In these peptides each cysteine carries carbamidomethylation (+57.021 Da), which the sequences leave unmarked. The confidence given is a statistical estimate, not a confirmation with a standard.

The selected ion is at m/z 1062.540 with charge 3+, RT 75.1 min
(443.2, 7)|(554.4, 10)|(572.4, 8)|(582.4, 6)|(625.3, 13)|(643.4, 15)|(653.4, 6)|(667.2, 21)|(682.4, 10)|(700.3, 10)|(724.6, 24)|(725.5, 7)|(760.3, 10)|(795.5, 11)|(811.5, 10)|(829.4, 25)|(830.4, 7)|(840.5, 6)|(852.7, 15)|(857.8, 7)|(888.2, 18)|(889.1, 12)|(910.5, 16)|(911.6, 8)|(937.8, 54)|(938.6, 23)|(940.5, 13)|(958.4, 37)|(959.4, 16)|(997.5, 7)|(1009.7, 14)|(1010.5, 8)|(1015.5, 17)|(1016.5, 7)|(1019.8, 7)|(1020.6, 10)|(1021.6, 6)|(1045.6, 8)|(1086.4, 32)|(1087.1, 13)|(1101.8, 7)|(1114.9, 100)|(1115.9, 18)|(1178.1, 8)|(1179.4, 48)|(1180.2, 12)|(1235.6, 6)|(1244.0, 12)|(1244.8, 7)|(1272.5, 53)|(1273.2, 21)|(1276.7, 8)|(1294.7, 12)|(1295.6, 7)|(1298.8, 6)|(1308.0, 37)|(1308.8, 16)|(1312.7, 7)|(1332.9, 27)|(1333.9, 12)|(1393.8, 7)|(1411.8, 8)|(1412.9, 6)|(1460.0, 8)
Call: EALEEAGEEGPTVVANAADPLIVWAAQAAHR
ID confidence: 0.99
Could also be: -
Modifications: none | Formula: C139H217N39O47 | Calculated monoisotopic mass: 3184.5789 Da | Explained intensity: 75% | Bond coverage: 18 of 30 | Precursor neutral mass: 3184.598 Da | Order not shown by the fragments: A2-E4, P11-V13, A18-D19, P20-I22, W24-A25, Q27-R31
Annotation: [(443.2, "b4"), (554.4, "b5-H2O"), (572.4, "b5"), (582.4, "y5"), (625.3, "b6-H2O"), (643.4, "b6"), (653.4, "y6"), (667.2, "y12 2+"), (682.4, "b7-H2O"), (700.3, "b7"), (760.3, "y14 2+"), (795.5, "y15 2+"), (811.5, "b8-H2O"), (829.4, "b8"), (830.4, "b8 iso1"), (852.7, "y16 2+"), (888.2, "y17 2+"), (910.5, "y8"), (911.6, "y8 iso1"), (937.8, "y18 2+"), (940.5, "b9-H2O"), (958.4, "b9"), (959.4, "b9 iso1"), (997.5, "b10-H2O"), (1009.7, "y9"), (1010.5, "y9 iso1"), (1015.5, "b10"), (1016.5, "b10 iso1"), (1019.8, "y30 3+"), (1086.4, "y21 2+"), (1114.9, "y22 2+"), (1179.4, "y23 2+"), (1244.0, "y24 2+"), (1272.5, "y25 2+"), (1298.8, "y26-H2O 2+"), (1308.0, "y26 2+"), (1312.7, "b13"), (1332.9, "y12"), (1333.9, "y12 iso1"), (1411.8, "b14"), (1412.9, "b14 iso1")]

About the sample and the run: Species of origin: Cutibacterium granulosum DSM 20700. Protease used: trypsin. Instrument: Orbitrap Fusion Lumos, CID. Fragment masses are of low resolution, good to about 0.5 m/z.